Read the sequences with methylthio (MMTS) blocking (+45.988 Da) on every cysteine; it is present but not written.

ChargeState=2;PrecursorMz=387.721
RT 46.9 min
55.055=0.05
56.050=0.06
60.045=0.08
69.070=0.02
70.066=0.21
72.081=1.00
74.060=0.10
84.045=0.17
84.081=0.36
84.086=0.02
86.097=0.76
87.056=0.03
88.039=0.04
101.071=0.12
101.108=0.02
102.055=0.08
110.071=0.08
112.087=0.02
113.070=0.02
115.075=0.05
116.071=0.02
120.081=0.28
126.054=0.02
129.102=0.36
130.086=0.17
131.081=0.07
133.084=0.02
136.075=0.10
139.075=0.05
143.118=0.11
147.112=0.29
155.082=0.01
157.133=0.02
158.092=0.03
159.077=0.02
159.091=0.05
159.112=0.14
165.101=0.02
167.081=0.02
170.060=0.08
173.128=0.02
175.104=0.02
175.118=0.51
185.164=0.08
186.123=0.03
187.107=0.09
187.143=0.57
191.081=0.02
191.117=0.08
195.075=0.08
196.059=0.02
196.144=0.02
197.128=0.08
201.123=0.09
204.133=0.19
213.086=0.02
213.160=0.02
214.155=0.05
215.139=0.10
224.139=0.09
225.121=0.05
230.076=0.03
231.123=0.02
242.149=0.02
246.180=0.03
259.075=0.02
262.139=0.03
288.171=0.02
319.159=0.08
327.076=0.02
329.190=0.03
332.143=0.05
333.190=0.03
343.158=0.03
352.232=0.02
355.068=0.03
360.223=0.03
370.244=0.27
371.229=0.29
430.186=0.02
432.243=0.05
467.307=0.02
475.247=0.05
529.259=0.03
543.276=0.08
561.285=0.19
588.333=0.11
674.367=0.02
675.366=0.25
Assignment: VSLDNVK
Confidence: very strong, 99%
Other possibilities: -
Mods: none
Explained intensity: 42%
Cleavages seen: 6 of 6
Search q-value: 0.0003
Species: Saccharomyces cerevisiae
Neutral mass: 773.427 Da
Peak assignments: imm. S 60.045; imm. V 72.081; imm. K-17 84.081; imm. L/I 86.097; imm. N 87.056; imm. D 88.039; imm. K 101.108; y1-18 129.102; y1-17 130.086; y1 147.112; a2 159.112; b2 187.107; y2 246.180; int. LDN 343.158; y3 360.223; y4 475.247; b5 529.259; y5 588.333; y6 675.366

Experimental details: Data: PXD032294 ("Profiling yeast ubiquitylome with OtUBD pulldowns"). The sample under study is from Saccharomyces cerevisiae. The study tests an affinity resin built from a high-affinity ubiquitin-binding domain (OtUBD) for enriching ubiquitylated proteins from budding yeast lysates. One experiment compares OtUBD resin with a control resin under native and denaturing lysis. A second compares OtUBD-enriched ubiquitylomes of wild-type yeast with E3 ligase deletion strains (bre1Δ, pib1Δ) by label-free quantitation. Sample conditions: material: whole cell lysate, affinity pulldown eluate; medium: YPD; time: mid-exponential phase. enzyme=trypsin. Data were collected on Q Exactive.